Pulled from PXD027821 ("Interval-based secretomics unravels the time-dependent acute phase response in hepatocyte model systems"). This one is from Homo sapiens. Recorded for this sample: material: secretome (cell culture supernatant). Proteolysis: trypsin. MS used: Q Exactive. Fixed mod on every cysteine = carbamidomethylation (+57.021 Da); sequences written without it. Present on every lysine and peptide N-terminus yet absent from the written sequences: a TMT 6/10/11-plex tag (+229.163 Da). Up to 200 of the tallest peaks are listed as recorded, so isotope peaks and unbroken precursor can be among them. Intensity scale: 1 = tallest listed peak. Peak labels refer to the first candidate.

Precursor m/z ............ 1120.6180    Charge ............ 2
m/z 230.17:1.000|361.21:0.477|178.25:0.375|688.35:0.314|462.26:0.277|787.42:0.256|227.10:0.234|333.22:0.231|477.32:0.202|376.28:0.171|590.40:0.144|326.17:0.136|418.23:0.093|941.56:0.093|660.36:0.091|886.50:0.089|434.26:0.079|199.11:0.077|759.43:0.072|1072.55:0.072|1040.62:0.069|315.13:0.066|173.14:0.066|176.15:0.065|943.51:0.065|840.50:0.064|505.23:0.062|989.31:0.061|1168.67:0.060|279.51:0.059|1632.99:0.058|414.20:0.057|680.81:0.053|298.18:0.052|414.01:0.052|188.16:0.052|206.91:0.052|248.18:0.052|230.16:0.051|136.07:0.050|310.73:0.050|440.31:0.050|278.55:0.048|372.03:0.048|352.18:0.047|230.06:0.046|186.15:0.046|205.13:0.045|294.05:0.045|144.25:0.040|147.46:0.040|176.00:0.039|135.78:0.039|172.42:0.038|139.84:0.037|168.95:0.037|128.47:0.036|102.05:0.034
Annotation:
y1 +K 376.28
y2 +T 477.32
y3 +L 590.40
y5 +SY 840.50
y7 +VT 1040.62
y8 +Q 1168.67
b1 +M 361.21
b2 +T 462.26
b4 +PE 688.35
b5 +V 787.42
b6 +V 886.50
b7 +G 943.51
b8 +E 1072.55
a1 333.22
a2 434.26
a4 660.36
a5 759.43
int(TP) 199.11
int(PE) 227.10
int(GEQ) 315.13
int(PEV) 326.17
int(VGEQ) 414.20
whole tag 230.17
Proposed sequence: MTPEVVGEQVTSYLTK
Chance of being right: 99%
Runners-up: none
PTMs: only the fixed ones | Chemical formula: C94[13C]8H168N20[15N]2O31S | Calculated monoisotopic mass: 2239.2176 Da | Precursor mass error: +1.7 ppm | Intensity explained: 67% | Backbone bonds with an ion: 12 of 15 | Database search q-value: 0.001 | Protein: Cytosolic non-specific dipeptidase (CNDP2, Q96KP4) | Position in protein: 348-363 | Observed mass: 2239.221 Da | Order taken from the database: P3-E4, V10-T11, S12-Y13